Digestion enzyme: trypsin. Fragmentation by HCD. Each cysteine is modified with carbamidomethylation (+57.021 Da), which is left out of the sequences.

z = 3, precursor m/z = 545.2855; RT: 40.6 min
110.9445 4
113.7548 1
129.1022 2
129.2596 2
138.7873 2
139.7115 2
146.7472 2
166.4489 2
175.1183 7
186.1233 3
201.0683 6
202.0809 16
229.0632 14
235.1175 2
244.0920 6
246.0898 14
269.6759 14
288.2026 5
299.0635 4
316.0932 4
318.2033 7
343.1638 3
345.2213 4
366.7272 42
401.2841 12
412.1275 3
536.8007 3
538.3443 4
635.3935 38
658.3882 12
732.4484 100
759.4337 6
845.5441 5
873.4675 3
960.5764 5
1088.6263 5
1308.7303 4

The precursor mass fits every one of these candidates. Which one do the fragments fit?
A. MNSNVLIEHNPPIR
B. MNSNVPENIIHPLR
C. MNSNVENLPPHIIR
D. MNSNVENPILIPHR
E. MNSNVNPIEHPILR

C, that is, MNSNVENLPPHIIR. Matches among the b and y ions: 4 for A, 6 for B, 12 for C, 6 for D and 7 for E.

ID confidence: 0.99
Peaks accounted for: 175.1183 y1; 202.0809 int(NS); 229.0632 b2-NH3; 235.1175 int(PH); 244.0920 int(EN); 246.0898 b2; 269.6759 y4^2; 288.2026 y2; 316.0932 b3-NH3; 318.2033 y5^2; 366.7272 y6^2; 401.2841 y3; 538.3443 y4; 635.3935 y5; 732.4484 y6; 845.5441 y7; 1088.6263 y9